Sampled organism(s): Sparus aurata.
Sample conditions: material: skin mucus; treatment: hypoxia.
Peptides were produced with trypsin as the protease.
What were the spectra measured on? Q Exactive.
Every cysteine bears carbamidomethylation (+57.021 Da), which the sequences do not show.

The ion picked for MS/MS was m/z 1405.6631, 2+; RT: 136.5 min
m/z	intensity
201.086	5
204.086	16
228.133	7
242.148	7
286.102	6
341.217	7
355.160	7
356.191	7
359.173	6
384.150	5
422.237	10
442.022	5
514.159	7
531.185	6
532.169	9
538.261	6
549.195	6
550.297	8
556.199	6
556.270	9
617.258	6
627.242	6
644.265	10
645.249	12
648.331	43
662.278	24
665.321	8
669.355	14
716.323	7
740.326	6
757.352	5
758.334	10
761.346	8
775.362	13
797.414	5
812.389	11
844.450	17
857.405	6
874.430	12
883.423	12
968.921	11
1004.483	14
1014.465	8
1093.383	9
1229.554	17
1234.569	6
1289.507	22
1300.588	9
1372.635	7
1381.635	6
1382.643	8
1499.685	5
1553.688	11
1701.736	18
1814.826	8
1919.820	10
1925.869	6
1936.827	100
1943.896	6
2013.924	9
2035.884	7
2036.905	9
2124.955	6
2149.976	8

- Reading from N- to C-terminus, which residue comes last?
  Residue: lysine (K).

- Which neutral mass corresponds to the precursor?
  Applying (m/z − 1.00728) × 2 yields 2809.312 Da.

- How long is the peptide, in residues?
  Its length is 25 residues.

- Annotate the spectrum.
  422.24 (y3 +FQK); 550.30 (y4 +Q); 665.32 (y5 +D); 812.39 (y6 +F); 883.42 (y7 +A); 1014.47 (y8 +M); 1229.55 (y10 +SQ); 1300.59 (y11 +A); 1499.69 (y13 +QA); 1701.74 (y15 +SD); 1814.83 (y16 +I); 2013.92 (y18 +AQ); 201.09 (b2 +AE); 556.27 (b5 +IQN); 669.36 (b6 +L); 797.41 (b7 +Q); 1925.87 (y17-NH3); 2124.96 (y19-NH3); 538.26 (b5-H2O); 356.19 (internal-IQN)

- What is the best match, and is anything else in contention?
  AEIQNLQAQISDQAASQMAFDQFQK
Confidence in the match: highly likely, 90%
Other contenders: none in contention
Probably mixed in: SSEMNILVPGNDGDFTECPVPEQFK (2+, m/z 1405.63): 549.20 (b5); 648.33 (y5); 662.28 (b6); 775.36 (b7); 844.45 (y7); 874.43 (b8); 1004.48 (y8); 1234.57 (y10); 1381.64 (y11); 1553.69 (y13); 1936.83 (y17); 2035.88 (y18)